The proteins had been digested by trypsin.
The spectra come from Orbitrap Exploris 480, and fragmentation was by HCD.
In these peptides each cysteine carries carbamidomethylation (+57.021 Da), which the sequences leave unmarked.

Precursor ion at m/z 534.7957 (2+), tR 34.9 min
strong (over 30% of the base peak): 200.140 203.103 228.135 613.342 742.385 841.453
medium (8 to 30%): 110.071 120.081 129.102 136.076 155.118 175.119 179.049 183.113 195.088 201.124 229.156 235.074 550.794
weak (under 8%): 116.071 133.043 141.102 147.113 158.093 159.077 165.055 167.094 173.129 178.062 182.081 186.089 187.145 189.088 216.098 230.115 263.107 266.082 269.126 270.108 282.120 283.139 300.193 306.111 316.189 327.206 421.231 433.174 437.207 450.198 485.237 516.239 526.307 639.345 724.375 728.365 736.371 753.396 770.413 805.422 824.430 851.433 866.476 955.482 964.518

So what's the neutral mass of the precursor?
1067.577 Da, where the mass equals 2 times (m/z − 1.00728).

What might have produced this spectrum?
NIVESTLHR - 0.99

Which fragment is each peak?
175.119  y1
526.307  y4
613.342  y5
742.385  y6
841.453  y7
421.231  y7++
228.135  b2
327.206  b3
158.093  y1-NH3
724.375  y6-H2O
824.430  y7-NH3
200.140  a2
189.088  internal-ST
110.071  imm H

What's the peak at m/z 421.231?
Peak m/z 421.231 -> y7++: the last 7 residues (VESTLHR), charge 2+.

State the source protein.
Dehydrogenase/reductase SDR family member 9 (dhrs9, Q6PBR3), residues 217 to 225.

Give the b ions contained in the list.
b2 and b3.

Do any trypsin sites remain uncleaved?
No missed sites.